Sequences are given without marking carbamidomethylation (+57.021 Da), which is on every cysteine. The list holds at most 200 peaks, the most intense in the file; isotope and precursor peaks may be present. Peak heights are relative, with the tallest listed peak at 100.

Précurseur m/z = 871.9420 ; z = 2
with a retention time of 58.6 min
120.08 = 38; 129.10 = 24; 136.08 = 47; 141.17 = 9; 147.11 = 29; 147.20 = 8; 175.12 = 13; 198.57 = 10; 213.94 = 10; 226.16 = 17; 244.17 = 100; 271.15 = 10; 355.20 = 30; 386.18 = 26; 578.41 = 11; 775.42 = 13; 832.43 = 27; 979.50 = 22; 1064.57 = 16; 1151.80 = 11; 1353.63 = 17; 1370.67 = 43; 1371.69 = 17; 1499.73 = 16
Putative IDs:
1) RNDYLLGFLYDEPK | 0.99
Mods: none
Calculated monoisotopic mass: 1741.8675 Da
Precursor mass error: +1.1 ppm
Share of listed intensity explained: 77%
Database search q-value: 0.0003
From protein: Secreted phosphoprotein 24 (Spp2, Q62740)
Residues: 153-166
Precursor neutral mass: 1741.869 Da
Fragment assignments:
120.08,F immonium
129.10,y(1)-18
136.08,Y immonium
147.11,y(1)
226.16,y(2)-18
244.17,y(2)
355.20,y(3)-18
386.18,b(3)
775.42,b(6)
832.43,b(7)
979.50,b(8)
1370.67,b(11)
1499.73,b(12)

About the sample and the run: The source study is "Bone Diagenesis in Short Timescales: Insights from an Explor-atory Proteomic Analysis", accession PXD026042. Species of origin: Rattus rattus. Sample conditions: material: limb bone; extract: acid-insoluble guanidine hydrochloride extract. Peptides were produced with trypsin as the protease. Tandem mass spectra were obtained on Q Exactive HF.